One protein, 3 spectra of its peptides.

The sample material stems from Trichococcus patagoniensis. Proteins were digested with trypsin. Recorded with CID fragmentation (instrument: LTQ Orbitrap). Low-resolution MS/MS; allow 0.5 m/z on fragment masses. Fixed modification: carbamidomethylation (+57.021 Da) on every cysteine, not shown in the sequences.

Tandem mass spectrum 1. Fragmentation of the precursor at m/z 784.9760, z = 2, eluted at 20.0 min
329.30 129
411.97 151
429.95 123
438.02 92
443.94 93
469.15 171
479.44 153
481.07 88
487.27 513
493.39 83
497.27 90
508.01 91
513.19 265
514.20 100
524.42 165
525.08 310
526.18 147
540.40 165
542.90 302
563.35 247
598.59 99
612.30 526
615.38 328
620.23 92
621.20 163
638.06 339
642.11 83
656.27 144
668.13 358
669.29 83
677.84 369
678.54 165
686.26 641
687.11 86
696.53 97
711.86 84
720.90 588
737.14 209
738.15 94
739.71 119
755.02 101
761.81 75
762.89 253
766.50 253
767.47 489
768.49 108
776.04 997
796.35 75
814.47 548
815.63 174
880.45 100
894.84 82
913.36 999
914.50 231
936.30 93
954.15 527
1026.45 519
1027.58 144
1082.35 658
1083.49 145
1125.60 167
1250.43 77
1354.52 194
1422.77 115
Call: TINDVIVKAKPATAK (confidence 99%)
Fragment annotation: 487.27: y5; 615.38: y6; 686.26: y7; 814.47: y8; 913.36: y9; 1026.45: y10; 1125.60: y11; 563.35: y11 2+; 1354.52: y13; 677.84: y13 2+; 443.94: b4; 542.90: b5; 656.27: b6; 954.15: b9; 1082.35: b10; 1250.43: b12; 1422.77: b14; 711.86: b14 2+; 796.35: y8-H2O; 525.08: b5-H2O; 638.06: b6-H2O; 737.14: b7-H2O; 936.30: b9-H2O; 776.04: p-H2O 2+; 687.11: y7 isotope; 815.63: y8 isotope; 914.50: y9 isotope; 1027.58: y10 isotope; 1083.49: b10 isotope

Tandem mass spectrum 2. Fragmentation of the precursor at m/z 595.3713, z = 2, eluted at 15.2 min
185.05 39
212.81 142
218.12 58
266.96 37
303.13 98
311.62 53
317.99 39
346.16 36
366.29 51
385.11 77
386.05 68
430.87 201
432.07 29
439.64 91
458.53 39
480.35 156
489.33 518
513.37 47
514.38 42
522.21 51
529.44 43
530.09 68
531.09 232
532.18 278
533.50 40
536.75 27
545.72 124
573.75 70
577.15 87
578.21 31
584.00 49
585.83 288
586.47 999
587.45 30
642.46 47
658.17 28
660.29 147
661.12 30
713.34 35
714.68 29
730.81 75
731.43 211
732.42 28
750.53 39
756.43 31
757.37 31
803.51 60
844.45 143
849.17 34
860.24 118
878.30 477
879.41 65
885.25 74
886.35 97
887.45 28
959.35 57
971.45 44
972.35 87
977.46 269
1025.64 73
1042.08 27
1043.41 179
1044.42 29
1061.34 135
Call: VLVFAKGEKAK (confidence 99%)
Fragment annotation: 218.12: y2; 346.16: y3; 532.18: y5; 660.29: y6; 731.43: y7; 366.29: y7 2+; 878.30: y8; 439.64: y8 2+; 977.46: y9; 489.33: y9 2+; 545.72: y10 2+; 212.81: b2; 530.09: b5; 658.17: b6; 844.45: b8; 972.35: b9; 1043.41: b10; 713.34: y7-H2O; 860.24: y8-H2O; 430.87: y8-H2O 2+; 959.35: y9-H2O; 480.35: y9-H2O 2+; 1025.64: b10-H2O; 185.05: a2; 586.47: p-H2O 2+; 661.12: y6 isotope; 732.42: y7 isotope; 879.41: y8 isotope; 1044.42: b10 isotope

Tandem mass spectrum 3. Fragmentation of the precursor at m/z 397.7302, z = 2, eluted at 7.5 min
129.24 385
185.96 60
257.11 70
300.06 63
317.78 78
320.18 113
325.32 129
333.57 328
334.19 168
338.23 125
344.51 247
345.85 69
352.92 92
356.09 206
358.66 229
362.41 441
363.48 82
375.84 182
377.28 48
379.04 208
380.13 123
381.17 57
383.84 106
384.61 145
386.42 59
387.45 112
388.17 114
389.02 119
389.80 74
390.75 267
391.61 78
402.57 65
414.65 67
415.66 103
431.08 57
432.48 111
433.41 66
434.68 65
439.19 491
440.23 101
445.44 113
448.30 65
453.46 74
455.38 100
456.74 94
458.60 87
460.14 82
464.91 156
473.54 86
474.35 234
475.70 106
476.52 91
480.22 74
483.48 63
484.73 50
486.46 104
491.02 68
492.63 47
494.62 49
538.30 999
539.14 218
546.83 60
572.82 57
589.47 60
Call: AGKVTYR (confidence 98%)
Fragment annotation: 439.19: y3; 538.30: y4; 333.57: y5 2+; 362.41: y6 2+; 129.24: b2; 257.11: b3; 356.09: b4; 320.18: y2-H2O; 338.23: y2 or b4-H2O; 389.02: p-H2O 2+; 539.14: y4 isotope

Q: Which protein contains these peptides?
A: Large ribosomal subunit protein uL1 (rplA, A0A2T5IJB3).

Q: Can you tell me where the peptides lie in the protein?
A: VLVFAKGEKAK (75-85), AGKVTYR (158-164), TINDVIVKAKPATAK (191-205).

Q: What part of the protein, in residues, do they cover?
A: The sequence coverage is 33 of 229 residues, equal to 14%.